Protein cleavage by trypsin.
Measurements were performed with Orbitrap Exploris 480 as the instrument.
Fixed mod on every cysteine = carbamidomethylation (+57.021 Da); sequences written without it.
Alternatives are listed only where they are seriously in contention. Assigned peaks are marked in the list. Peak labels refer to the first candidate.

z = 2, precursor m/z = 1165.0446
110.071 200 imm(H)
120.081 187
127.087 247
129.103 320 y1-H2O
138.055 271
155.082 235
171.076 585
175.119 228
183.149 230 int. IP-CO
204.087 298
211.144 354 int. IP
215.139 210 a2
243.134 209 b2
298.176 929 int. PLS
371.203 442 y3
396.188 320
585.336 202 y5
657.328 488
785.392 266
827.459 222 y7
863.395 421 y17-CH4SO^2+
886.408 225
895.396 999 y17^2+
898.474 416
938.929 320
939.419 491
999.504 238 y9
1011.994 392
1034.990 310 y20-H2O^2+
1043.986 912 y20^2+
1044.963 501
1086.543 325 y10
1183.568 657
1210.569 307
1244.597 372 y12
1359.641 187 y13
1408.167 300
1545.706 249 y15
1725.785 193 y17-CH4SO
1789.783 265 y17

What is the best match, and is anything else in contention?
EIPLSPM(ox)GEDSASGDIETLHSK - 99%

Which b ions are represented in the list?
b2.

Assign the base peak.
Peak m/z 895.396 -> y17^2+: the last 17 residues (PMGEDSASGDIETLHSK), charge 2+.

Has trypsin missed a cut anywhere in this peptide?
No, none.